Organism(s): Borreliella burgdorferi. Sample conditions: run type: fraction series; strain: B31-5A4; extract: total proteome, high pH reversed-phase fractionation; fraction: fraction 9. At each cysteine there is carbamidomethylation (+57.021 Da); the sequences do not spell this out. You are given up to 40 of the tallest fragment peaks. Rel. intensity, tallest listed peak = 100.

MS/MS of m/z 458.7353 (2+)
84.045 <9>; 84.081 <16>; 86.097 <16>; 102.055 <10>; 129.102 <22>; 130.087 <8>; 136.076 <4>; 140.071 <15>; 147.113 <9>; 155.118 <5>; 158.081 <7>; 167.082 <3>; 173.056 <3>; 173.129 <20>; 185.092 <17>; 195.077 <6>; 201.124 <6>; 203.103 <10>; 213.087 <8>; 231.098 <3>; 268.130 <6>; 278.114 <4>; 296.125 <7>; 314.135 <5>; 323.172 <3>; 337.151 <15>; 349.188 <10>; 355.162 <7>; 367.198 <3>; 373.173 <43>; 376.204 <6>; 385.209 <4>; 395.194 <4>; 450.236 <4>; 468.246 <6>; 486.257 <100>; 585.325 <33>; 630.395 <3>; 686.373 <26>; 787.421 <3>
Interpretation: unknown
Neutral mass: 915.456 Da